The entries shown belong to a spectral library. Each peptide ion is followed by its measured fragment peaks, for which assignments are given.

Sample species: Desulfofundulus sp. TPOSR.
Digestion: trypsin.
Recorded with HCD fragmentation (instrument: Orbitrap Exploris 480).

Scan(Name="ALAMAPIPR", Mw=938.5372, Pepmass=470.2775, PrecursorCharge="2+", ms2={101.0716: 6, 110.0715: 28, 120.0809: 20, 127.0873: 7, 129.1026: 22, 136.0767: 8, 147.1134: 9, 155.0824: 7, 157.1339: (64, "a2+"), 159.0923: 7, 173.1295: 15, 175.0901: (8, "AM-CO internal"), 175.1198: (14, "y1+"), 185.1292: (47, "b2+"), 187.1451: 16, 201.1242: 7, 203.0866: (10, "AM internal"), 255.1476: (17, "y2-NH3+"), 256.1679: (30, "b3+"), 272.1731: (13, "y2+"), 274.1219: (7, "AMA internal"), 294.1821: 6, 322.1591: 9, 370.7270: 9, 426.2464: (11, "y8-NH3++"), 452.2607: 26, 475.2256: 9, 482.3110: (73, "y4+"), 508.2954: 8, 553.3480: (53, "y5+"), 573.3724: 9, 588.3102: 8, 589.3149: 14, 684.3871: (50, "y6+"), 710.4331: 6, 724.3907: 15, 740.4464: 12, 752.3821: 11, 755.4261: (100, "y7+"), 942.2693: 8})
Confidence: confident, 99%

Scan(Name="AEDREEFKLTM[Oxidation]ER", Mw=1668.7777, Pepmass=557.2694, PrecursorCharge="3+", ms2={110.0715: 11, 120.0812: (17, "Imm-F"), 129.1028: 100, 129.1147: (7, "Imm-R"), 143.1180: 11, 173.0924: (10, "a2+"), 175.1193: (12, "y1+"), 276.1715: (6, "FK internal"), 387.1989: (8, "y3-CH4SO+"), 397.2177: (7, "y6++"), 451.1977: (8, "y3+"), 470.7494: (7, "y7++"), 488.2482: (35, "y4-CH4SO+"), 490.5732: (9, "y11+++"), 503.2341: (7, "b8++"), 529.2988: 7, 535.9349: (51, "precursor-CH4SO+++"), 548.8107: 13, 550.7727: (8, "b9-H2O++"), 551.2725: (12, "precursor-H2O+++"), 551.5887: (6, "precursor-NH3+++"), 552.2471: (52, "y4+"), 559.7769: (21, "b9++"), 601.3379: 36, 602.3310: 12, 665.3305: (43, "y5+"), 702.2906: 7, 702.4274: 7, 729.4076: 10, 730.3001: (47, "b6+"), 738.3876: 8, 739.3939: 16, 769.3625: 12, 793.4205: (7, "y6+"), 826.4627: 6, 849.3697: (12, "a7+"), 877.3726: (45, "b7+"), 894.3926: 8, 913.4875: 8, 1005.4593: (14, "b8+")})
Confidence: confident, 99%

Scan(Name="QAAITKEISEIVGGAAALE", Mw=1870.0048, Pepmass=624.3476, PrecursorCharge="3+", ms2={102.0556: (20, "Imm-E"), 130.0506: (14, "y1-H2O+"), 148.0611: (100, "y1+"), 157.1345: (16, "AI-CO internal"), 185.1301: (13, "AI internal"), 200.1044: (20, "b2+"), 215.1404: (9, "IT internal"), 261.1457: (65, "y2+"), 271.1409: (13, "b3+"), 328.1631: 11, 330.1680: (10, "EIS internal"), 384.2277: (12, "b4+"), 536.2890: (19, "b10++"), 579.3326: 9, 583.8260: (10, "b11-H2O++"), 584.3209: (17, "b11-NH3++"), 592.8325: (32, "b11++"), 633.3633: (9, "b12-H2O++"), 633.8575: (16, "b12-NH3++"), 642.3693: (17, "b12++"), 642.8558: 14, 650.3581: 9, 662.3726: (11, "b13-NH3++"), 669.3629: (10, "y8-H2O+"), 670.8760: (15, "b13++"), 678.3726: 9, 685.3768: (11, "y14-NH3++"), 690.3832: (13, "b14-H2O++"), 690.8796: (19, "b14-NH3++"), 699.3860: (37, "b14++"), 725.9032: (11, "b15-H2O++"), 726.3962: (16, "b15-NH3++"), 734.9109: (20, "b15++"), 838.4802: (12, "b8-NH3+"), 855.4947: (9, "b8+"), 1054.5541: (20, "b10-NH3+"), 1071.5707: (22, "b10+"), 1167.6178: (9, "b11-NH3+"), 1184.6549: (12, "b11+"), 1283.7311: (9, "b12+")})
Confidence: confident, 99%

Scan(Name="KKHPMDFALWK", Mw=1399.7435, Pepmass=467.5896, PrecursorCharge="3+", ms2={102.0554: 19, 104.0535: (13, "Imm-M"), 110.0714: (21, "Imm-H"), 120.0812: (50, "Imm-F"), 129.1025: (64, "b2++"), 130.0864: (18, "y1-NH3+"), 136.0761: 22, 143.1183: 100, 147.1138: (31, "y1+"), 159.0921: (39, "Imm-W"), 171.1131: 43, 173.1299: 17, 187.0722: 14, 219.1495: 35, 231.1244: 18, 247.1444: 15, 275.1725: 13, 284.1634: 14, 289.1631: 24, 300.1577: 12, 318.1836: 13, 333.1934: (20, "y2+"), 406.2093: 21, 439.3249: 13, 462.2502: 13, 487.2995: 28, 504.2532: (17, "y8++"), 531.9837: 12, 537.2509: 27, 579.3434: 20, 579.8436: 28, 618.3416: 13, 629.3391: 53, 636.3199: 35, 689.3778: 65, 742.4236: 14, 743.4276: 24, 765.3651: 55, 779.4096: (24, "y6+"), 856.5102: 23})
Confidence: confident, 99%

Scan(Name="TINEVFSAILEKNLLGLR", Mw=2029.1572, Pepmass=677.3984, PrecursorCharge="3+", ms2={101.0716: 5, 102.0555: (3, "Imm-E"), 120.0813: (3, "Imm-F"), 129.1031: 5, 142.1233: 4, 175.1202: (3, "y1+"), 187.1448: (100, "a2+"), 215.1398: (16, "b2+"), 216.0995: (5, "NE-CO internal"), 244.0939: (23, "NE internal"), 288.1361: 3, 329.1832: (5, "b3+"), 343.1628: (15, "NEV internal"), 345.2264: (4, "y3+"), 419.2321: (3, "FSAI internal"), 458.2254: (4, "b4+"), 458.3100: (3, "y4+"), 490.2290: (3, "NEVF internal"), 584.8731: (3, "y10++"), 620.8995: 3, 663.9111: (9, "y12++"), 685.4414: (9, "y6+"), 737.4446: (25, "y13++"), 786.9796: (14, "y14++"), 787.4832: (14, "y14++ 13C"), 803.4569: 4, 813.5326: (10, "y7+"), 851.5037: (5, "y15++"), 852.0031: (9, "y15++ 13C"), 891.5097: 3, 900.0153: (6, "y16-NH3++"), 908.5258: (35, "y16++"), 914.0027: 3, 942.5763: (16, "y8+"), 1015.5303: 3, 1055.6586: (23, "y9+"), 1168.7485: (11, "y10+"), 1239.7974: (7, "y11+"), 1326.8177: (13, "y12+"), 1473.8914: (11, "y13+")})
Confidence: confident, 99%